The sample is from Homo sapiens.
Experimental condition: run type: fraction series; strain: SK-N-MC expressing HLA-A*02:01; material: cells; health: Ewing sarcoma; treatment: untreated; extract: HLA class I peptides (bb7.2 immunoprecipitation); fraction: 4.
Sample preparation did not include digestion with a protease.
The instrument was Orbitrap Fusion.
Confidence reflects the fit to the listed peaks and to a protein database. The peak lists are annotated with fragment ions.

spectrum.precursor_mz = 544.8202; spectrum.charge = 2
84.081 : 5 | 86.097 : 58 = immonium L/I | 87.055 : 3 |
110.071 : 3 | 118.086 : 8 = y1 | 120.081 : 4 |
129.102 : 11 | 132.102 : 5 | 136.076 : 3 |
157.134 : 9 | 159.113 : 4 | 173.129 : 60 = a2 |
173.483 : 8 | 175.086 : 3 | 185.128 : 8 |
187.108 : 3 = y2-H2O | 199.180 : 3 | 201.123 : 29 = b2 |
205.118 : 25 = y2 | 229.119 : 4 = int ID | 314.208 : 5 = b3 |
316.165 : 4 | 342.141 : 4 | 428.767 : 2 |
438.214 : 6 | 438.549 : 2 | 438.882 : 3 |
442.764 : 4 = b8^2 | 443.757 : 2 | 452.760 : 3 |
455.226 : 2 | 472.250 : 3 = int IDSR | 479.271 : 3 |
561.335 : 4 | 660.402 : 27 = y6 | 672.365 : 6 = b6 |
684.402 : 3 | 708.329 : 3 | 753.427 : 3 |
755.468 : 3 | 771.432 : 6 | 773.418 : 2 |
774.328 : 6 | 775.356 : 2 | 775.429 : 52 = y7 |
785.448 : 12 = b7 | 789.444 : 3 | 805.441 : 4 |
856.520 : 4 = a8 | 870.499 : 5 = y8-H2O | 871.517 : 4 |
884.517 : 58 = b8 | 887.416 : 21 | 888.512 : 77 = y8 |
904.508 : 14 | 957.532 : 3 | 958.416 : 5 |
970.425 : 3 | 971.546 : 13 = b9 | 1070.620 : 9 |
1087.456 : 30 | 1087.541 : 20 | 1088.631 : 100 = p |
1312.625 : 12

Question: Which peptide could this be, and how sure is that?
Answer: SLIDSRLVSV
Chance of being right: 0.99

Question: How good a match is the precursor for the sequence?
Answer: m/z calculated: 544.8191. Resulting error: +1.9 ppm.

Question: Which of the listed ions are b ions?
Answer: b2, b3, b6, b7, b8 and b9.

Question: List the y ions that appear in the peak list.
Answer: y1, y2, y6, y7 and y8.